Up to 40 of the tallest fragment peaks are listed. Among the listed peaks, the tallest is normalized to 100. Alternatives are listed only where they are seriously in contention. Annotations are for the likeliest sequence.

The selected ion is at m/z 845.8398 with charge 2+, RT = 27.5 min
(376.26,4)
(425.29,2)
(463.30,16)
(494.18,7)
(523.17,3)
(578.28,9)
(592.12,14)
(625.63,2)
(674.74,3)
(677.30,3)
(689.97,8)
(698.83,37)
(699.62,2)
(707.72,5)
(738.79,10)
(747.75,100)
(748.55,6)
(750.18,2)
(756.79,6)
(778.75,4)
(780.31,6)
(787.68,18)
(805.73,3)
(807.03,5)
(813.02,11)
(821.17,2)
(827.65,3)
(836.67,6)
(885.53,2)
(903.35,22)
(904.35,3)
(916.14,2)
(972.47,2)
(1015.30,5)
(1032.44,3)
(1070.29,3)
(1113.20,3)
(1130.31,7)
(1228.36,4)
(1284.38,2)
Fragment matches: 376.26 = y1; 463.30 = y2; 523.17 = b3-H3PO4; 578.28 = y3; 677.30 = y4; 885.53 = y6-H2O; 903.35 = y6; 904.35 = y6+i; 916.14 = b6-H3PO4; 972.47 = y7-H3PO4; 1015.30 = b7-H3PO4; 1113.20 = b7; 1130.31 = b8-H3PO4; 1228.36 = b8
Call: (tmt)-S(ph)GS(ph)S(ph)PEVDSK(tmt), confident, 98%
PTMs: a TMT 6/10/11-plex tag on the N-terminus, phosphorylation on S1, phosphorylation on S3, phosphorylation on S4 and a TMT 6/10/11-plex tag on K10
Chemical formula: C55[13C]8H108N13[15N]2O32P3
Theoretical neutral mass: 1689.6707 Da
Precursor error: -3.3 ppm
Protein match: Serine/arginine repetitive matrix protein 2 (SRRM2, Q9UQ35)
Residues: 1579-1588
Organism: Homo sapiens
Neutral mass: 1689.665 Da

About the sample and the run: The sample was prepared from Homo sapiens. Proteins were cut into peptides with trypsin. These are CID spectra acquired on Orbitrap Fusion Lumos. Fragment masses are of low resolution, good to about 0.5 m/z.